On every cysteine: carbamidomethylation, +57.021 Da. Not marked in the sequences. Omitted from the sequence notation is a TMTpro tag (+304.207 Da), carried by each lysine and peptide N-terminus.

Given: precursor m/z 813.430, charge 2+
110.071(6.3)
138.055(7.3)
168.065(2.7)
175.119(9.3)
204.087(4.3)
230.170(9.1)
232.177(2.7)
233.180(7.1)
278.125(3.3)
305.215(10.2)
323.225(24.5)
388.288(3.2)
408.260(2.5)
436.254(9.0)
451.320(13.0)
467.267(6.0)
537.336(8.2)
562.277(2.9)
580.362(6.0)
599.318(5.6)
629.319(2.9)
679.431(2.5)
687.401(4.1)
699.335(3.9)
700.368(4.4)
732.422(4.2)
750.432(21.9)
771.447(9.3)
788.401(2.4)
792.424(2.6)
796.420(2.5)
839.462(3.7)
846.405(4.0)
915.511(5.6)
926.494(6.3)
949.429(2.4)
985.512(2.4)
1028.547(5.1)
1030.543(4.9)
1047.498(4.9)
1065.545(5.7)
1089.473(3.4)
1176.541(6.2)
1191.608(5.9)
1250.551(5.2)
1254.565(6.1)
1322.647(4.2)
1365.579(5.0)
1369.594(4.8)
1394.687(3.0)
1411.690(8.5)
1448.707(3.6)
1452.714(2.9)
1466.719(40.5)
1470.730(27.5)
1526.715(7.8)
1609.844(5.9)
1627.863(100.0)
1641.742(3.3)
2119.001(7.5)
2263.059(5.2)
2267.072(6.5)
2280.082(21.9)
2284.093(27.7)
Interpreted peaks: 451.320 -> y(1) +K, 580.362 -> y(2) +E, 679.431 -> y(3) +V, 839.462 -> y(4) +C, 926.494 -> y(5) +S, 436.254 -> b(1) +M, 599.318 -> b(2) +Y, 700.368 -> b(3) +T, 408.260 -> a(1), 305.215 -> whole tag
Likeliest peptide: MYTSCVEK [90%]
PTMs: only the fixed ones; Molecular formula: C58[13C]14H118N12[15N]4O21S2; Cleavages seen: 7 of 7; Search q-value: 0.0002; Observed mass: 1624.845 Da

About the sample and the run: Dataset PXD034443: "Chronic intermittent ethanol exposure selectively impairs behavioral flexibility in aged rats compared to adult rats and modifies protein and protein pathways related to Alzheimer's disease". The sample comes from Rattus norvegicus. Conditions of this sample: material: hippocampus; time: aged (70 weeks old at start); tmt mix: ethanol gavage and water gavage rats; fraction: 7. Proteins were subjected to digestion with trypsin. The spectra were recorded on Q Exactive HF.